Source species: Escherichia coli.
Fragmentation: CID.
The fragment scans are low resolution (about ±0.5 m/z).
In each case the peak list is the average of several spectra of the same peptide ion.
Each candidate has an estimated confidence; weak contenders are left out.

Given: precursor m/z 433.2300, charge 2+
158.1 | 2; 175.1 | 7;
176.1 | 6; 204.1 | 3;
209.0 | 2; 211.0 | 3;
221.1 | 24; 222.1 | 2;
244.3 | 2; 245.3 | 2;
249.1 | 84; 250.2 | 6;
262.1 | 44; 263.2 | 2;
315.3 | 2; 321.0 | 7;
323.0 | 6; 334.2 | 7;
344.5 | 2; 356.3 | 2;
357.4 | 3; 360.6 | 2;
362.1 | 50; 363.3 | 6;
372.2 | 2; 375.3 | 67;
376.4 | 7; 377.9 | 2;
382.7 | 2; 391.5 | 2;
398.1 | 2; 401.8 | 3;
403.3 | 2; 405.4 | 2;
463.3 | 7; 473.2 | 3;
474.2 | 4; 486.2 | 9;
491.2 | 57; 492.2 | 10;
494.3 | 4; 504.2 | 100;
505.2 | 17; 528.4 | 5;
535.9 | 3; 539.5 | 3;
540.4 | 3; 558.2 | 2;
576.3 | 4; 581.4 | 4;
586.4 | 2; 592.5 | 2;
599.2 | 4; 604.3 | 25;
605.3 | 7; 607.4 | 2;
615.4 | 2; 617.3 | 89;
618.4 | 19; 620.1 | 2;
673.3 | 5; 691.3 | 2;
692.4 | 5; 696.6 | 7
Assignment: Q(pyro)HLELSR
Confidence: 0.99
Mods: cyclisation to pyroglutamate on Q1 | Monoisotopic mass: 864.4454 Da | Backbone bonds with an ion: 5 of 6 | Species: Escherichia coli
Identified fragments: [(175.1, "y1"), (262.1, "y2"), (375.3, "y3"), (504.2, "y4"), (617.3, "y5"), (249.1, "b2"), (362.1, "b3"), (491.2, "b4"), (604.3, "b5"), (486.2, "y4-H2O"), (473.2, "b4-H2O"), (474.2, "b4-NH3"), (673.3, "b6-H2O"), (221.1, "a2"), (334.2, "a3"), (576.3, "a5"), (363.3, "b3 M+1"), (376.4, "y3 M+1"), (492.2, "b4 M+1"), (505.2, "y4 M+1"), (605.3, "b5 M+1"), (618.4, "y5 M+1")]